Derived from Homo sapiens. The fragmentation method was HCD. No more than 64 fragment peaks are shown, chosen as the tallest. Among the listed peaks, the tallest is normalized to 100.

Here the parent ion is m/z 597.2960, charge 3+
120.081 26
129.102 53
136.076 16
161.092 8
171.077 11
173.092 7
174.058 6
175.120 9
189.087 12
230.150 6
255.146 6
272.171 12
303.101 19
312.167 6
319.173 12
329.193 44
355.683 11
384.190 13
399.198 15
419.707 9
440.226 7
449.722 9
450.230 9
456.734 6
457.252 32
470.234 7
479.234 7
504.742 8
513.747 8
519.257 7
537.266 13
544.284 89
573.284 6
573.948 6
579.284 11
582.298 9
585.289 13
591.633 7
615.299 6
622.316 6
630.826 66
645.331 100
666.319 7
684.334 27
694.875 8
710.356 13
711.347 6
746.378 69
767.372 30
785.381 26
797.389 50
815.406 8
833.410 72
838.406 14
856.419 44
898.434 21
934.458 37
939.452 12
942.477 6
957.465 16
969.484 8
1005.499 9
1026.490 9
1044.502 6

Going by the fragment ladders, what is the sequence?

The 3+ precursor ion, m/z 597.2960, has neutral mass 1788.866 Da.

y ions read from the C-terminal end; the starting point is water plus a proton (19.018):
y1 175.120: +156.102 = R
y2 272.171: +97.051 = P
y3 329.193: +57.022 = G
y4 457.252: +128.059 = Q
y5 544.284: +87.032 = S
y6 645.331: +101.047 = T
y7 746.378: +101.047 = T
y8 833.410: +87.032 = S
y9 934.458: +101.048 = T
y10 1005.499: +71.041 = A
From the final y ion to the full peptide (MH+): 784.37 = an unresolved gap

Take a proton (1.007) as the start and read the b series from the N-terminus:
b2 230.150: +229.143 = possibly K + T
b4 450.230: +220.080 = possibly G + Y
b5 537.266: +87.036 = S
b6 684.334: +147.068 = F
b7 785.381: +101.047 = T
b8 856.419: +71.038 = A
b9 957.465: +101.046 = T
b10 1044.502: +87.037 = S

These singly charged ions give only part of the sequence: [229.143 Da][220.080 Da]SFTATSTTSQGPR.

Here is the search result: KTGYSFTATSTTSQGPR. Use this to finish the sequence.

Gap 229.143 -> KT (229.143)
Gap 220.080 -> GY (220.085)
Peptide mass: 1788.864 Da (calculated).

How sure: secure, 99%
Interpreted peaks:
  120.081 imm. F
  136.076 imm. Y
  161.092 internal TS-CO
  171.077 internal TS-H2O
  173.092 internal TA
  175.120 y1
  189.087 internal TS
  230.150 b2
  255.146 y2-NH3
  272.171 y2
  312.167 y3-NH3
  329.193 y3
  384.190 b7-H2O^2
  419.707 b8-H2O^2
  440.226 y4-NH3
  450.230 b4
  457.252 y4
  470.234 b9-H2O^2
  479.234 b9^2
  513.747 b10-H2O^2
  519.257 b5-H2O
  537.266 b5
  544.284 y5
  645.331 y6
  666.319 b6-H2O
  684.334 b6
  746.378 y7
  767.372 b7-H2O
  785.381 b7
  815.406 y8-H2O
  833.410 y8
  838.406 b8-H2O
  856.419 b8
  934.458 y9
  939.452 b9-H2O
  957.465 b9
  1005.499 y10
  1026.490 b10-H2O
  1044.502 b10